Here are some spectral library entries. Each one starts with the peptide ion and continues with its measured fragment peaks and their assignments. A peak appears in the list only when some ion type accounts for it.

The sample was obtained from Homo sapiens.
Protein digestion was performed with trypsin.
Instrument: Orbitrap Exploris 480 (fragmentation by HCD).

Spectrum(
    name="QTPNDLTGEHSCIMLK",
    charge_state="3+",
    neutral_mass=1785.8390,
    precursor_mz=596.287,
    mz=[129.102, 130.086, 147.113, 202.119, 212.103, 213.086, 230.114, 260.197, 327.130, 416.212, 509.246, 519.920, 559.771, 673.823, 694.362, 730.848, 779.374, 831.426, 1017.485, 1118.536],
    rel=[100, 40, 70, 31, 61, 17, 23, 25, 48, 15, 13, 16, 22, 13, 24, 14, 25, 24, 24, 31],
    annotation=["y1-H2O", "y1-NH3", "y1", "a2", "b2-H2O", "b2-NH3", "b2", "y2", "internal PND", "y7++", "y9++", "y14+++", "y10++", "y12++", "y6", "y13++", "y14++", "y7", "y9", "y10"]
)
Confidence: 0.99